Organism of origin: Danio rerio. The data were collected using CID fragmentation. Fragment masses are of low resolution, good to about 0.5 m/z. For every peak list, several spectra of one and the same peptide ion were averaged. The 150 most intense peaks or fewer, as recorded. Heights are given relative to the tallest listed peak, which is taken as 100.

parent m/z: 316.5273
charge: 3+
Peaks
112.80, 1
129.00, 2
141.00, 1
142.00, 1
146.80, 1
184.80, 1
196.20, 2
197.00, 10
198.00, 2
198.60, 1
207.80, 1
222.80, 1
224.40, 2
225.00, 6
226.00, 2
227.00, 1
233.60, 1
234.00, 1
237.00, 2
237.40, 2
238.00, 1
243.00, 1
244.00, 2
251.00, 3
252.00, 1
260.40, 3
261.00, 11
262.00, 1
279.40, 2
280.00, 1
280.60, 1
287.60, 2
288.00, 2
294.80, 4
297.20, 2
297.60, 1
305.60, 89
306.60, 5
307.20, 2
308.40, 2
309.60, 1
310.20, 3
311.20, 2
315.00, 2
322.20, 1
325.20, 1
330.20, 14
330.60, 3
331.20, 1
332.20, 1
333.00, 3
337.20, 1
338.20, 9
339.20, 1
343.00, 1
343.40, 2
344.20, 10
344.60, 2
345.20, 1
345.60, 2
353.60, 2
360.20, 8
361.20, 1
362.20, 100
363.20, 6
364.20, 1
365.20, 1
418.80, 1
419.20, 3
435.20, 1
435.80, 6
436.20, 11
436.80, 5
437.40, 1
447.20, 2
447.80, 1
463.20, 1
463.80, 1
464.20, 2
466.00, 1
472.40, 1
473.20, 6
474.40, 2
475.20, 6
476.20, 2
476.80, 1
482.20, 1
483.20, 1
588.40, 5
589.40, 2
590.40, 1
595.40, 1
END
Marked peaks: 261.00: y2; 360.20: y3; 473.20: y4; 305.60: y5++; 362.20: y6++; 225.00: b2; 338.20: b3; 475.20: b4; 588.40: b5; 294.80: b5++; 344.20: b6++; 129.00: y1-H2O; 197.00: a2; 310.20: a3; 361.20: y3 13C; 474.40: y4 13C; 476.20: b4 13C; 589.40: b5 13C
Peptide call: E(pyro)LLHIVNK
Confidence: confident
Modifications: cyclisation to pyroglutamate on E1 | Molecular formula: C44H74N12O11 | Calculated mass: 946.5600 Da | Bonds covered: 5 of 7